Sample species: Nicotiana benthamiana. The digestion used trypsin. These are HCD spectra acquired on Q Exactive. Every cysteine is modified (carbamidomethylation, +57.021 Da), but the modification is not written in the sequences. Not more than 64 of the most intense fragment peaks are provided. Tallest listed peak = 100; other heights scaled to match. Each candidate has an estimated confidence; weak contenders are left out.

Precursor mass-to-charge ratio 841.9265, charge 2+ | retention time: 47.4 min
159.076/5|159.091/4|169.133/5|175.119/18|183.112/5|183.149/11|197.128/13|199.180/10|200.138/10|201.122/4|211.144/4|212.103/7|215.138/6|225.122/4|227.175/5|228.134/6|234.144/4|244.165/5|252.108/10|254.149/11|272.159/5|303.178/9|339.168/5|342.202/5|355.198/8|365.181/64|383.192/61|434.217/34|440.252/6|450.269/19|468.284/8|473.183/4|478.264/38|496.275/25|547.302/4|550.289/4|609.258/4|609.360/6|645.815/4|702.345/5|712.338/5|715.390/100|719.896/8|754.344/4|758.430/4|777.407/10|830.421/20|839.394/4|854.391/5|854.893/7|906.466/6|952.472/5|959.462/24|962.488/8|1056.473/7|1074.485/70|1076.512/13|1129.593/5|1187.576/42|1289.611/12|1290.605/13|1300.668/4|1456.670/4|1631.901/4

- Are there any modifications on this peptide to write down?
  Yes. Modification list: cyclisation to pyroglutamate on the N-terminus.

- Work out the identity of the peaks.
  {"159.076": "GT internal", "175.119": "y1", "197.128": "a2", "199.180": "LL-CO internal", "215.138": "TL internal", "225.122": "b2", "227.175": "LL internal", "254.149": "a3", "272.159": "LGT internal", "303.178": "y2", "342.202": "LLD internal", "355.198": "a4", "365.181": "b4-H2O", "383.192": "b4", "434.217": "y3", "468.284": "a5", "478.264": "b5-H2O", "496.275": "b5", "547.302": "y4", "609.360": "b6", "715.390": "y6", "777.407": "y14-H2O^2+", "830.421": "y7", "959.462": "y8", "1056.473": "y9-H2O", "1074.485": "y9", "1187.576": "y10", "1300.668": "y11"}

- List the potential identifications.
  {"(pyro)-QLGTLLDEDPAIMQR": "firm, 99%"}

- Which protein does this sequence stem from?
  Dynamin-related protein 5A (LOC104214162, A0A1U7V1G4, Nicotiana sylvestris), residues 570 to 584; it is shared, with other genes numbering 1.

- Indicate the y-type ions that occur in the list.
  y1, y2, y3, y4, y6, y7, y8, y9, y10 and y11.

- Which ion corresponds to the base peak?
  m/z 715.390 is due to y6, that is, the last 6 residues (PAIMQR), charge 1+.

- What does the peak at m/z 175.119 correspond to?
  The ion y1 gives the peak at m/z 175.119; it corresponds to the last residue (R), charge 1+.